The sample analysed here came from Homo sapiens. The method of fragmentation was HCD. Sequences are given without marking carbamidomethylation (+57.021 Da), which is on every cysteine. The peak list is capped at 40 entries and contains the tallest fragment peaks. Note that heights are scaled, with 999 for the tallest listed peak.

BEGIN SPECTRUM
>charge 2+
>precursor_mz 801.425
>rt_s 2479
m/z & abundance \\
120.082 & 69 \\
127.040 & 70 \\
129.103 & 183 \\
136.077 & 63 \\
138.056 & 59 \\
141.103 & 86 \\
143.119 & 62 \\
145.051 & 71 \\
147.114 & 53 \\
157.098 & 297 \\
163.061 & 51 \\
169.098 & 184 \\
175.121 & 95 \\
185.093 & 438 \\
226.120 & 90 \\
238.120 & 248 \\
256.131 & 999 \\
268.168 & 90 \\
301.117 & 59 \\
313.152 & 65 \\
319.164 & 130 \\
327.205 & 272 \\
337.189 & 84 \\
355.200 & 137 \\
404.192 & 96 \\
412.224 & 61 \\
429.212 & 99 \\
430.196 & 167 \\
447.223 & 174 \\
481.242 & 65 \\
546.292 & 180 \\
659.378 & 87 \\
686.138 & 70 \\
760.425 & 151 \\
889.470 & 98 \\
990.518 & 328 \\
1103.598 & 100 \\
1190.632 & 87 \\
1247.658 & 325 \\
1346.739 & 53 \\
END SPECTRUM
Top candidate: SPAVGSITETLVQGDK
Certainty: 99%
Chemical formula: C68H116N18O26
Calculated monoisotopic mass: 1600.8308 Da
Bond coverage: 13 of 15
Organism: Homo sapiens
Order taken from the database: S1-P2, G14-D15
Fragment assignments:
- y1 +K, 147.114
- y3 +GD, 319.164
- y4 +Q, 447.223
- y5 +V, 546.292
- y6 +L, 659.378
- y7 +T, 760.425
- y8 +E, 889.470
- y9 +T, 990.518
- y10 +I, 1103.598
- y11 +S, 1190.632
- y12 +G, 1247.658
- b2 +SP, 185.093
- b3 +A, 256.131
- b4 +V, 355.200
- b5 +G, 412.224
- y1-H2O, 129.103
- y4-H2O, 429.212
- y4-NH3, 430.196
- b3-H2O, 238.120
- b4-H2O, 337.189
- b6-H2O, 481.242
- a2, 157.098
- a4, 327.205
- int PA-CO, 141.103
- int PA, 169.098
- int PAV, 268.168
- int QGD, 301.117